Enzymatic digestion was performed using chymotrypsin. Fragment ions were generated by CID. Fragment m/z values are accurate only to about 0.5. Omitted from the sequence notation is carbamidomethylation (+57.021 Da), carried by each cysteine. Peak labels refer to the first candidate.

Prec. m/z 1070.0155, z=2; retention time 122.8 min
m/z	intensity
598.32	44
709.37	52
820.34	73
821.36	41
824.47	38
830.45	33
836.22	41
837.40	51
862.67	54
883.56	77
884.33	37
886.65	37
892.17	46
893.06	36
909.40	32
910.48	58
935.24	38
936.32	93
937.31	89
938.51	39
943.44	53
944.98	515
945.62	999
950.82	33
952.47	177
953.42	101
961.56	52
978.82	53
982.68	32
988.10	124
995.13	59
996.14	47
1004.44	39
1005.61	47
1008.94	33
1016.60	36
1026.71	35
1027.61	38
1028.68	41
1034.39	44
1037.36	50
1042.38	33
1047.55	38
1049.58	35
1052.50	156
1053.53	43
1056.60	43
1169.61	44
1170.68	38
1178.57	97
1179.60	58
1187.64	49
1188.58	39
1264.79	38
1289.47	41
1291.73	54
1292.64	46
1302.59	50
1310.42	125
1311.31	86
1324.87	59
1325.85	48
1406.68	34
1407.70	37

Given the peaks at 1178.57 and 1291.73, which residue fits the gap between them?
The spacing of 113.16 matches leucine or isoleucine (L/I), whose residue mass is 113.08.

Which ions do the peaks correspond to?
709.37 is y(6) | 830.45 is b(8)-18 | 837.40 is y(7) | 943.44 is b(9)-18 | 944.98 is y(17)^2 | 952.47 is y(8) | 953.42 is y(8) 13C | 961.56 is b(9) | 1047.55 is y(9)-18 | 1056.60 is b(10)-18 | 1169.61 is b(11)-18 | 1178.57 is y(10) | 1179.60 is y(10) 13C | 1187.64 is b(11) | 1188.58 is b(11) 13C | 1291.73 is y(11) | 1292.64 is y(11) 13C | 1406.68 is y(12)

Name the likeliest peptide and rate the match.
SYPGSQLDILIDQGKDDQF (99%)

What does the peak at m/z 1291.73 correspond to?
m/z 1291.73: y(11), the last 11 residues (ILIDQGKDDQF), charge 1+.

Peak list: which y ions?
y6, y7, y8, y10, y11, y12 and y17.